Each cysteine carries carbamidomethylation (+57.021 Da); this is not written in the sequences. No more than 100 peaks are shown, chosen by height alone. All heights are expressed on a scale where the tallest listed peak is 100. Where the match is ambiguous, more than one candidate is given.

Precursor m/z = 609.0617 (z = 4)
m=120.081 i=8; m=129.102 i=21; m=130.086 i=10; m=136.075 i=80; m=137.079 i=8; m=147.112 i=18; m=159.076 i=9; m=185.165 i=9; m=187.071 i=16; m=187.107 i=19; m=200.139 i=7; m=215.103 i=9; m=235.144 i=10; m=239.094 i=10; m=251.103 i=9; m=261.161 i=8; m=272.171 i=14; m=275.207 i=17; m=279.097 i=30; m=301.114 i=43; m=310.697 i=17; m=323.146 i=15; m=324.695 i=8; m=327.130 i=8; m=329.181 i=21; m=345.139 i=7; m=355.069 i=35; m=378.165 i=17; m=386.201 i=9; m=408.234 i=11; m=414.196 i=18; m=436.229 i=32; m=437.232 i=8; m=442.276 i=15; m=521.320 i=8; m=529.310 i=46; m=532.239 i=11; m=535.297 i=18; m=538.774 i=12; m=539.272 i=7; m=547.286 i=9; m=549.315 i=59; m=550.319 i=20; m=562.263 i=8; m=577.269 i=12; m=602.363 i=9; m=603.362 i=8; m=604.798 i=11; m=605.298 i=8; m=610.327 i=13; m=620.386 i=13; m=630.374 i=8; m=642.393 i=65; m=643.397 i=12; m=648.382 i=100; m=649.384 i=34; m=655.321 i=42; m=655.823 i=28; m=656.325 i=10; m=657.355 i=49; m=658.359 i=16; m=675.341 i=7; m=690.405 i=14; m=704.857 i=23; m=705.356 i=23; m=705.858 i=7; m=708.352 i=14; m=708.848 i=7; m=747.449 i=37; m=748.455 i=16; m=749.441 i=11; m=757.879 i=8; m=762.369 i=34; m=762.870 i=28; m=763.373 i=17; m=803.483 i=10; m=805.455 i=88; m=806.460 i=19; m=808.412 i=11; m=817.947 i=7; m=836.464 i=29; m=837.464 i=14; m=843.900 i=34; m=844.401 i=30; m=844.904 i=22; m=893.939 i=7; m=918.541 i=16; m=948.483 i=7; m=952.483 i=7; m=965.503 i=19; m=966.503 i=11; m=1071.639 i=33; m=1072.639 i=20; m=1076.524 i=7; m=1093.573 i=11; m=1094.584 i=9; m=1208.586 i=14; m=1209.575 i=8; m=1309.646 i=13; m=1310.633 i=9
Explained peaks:
b4: 323.15
b5 +I: 436.23
b6 +I: 549.32
b7 +V: 648.38
b7++: 324.70
b8 +V: 747.45
b7-H2O: 630.37
a5: 408.23
a6: 521.32
a7: 620.39
precursor-NH3++++: 604.80
TDQ-H2O internal: 327.13
TDQ internal: 345.14
VYD internal: 378.17
Imm-F: 120.08
Imm-Y: 136.08
Imm-Y isotope: 137.08
b5 isotope: 437.23
b6 isotope: 550.32
b7 isotope: 649.38
b8 isotope: 748.46
Leading candidate: GAHGIIVVYDVTDQESFNNVKQ (probable)
Modified residues: none | Theoretical neutral mass: 2432.1972 Da | Explained intensity: 27% | Species: Homo sapiens

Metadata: Species: Homo sapiens. Fragmented using HCD.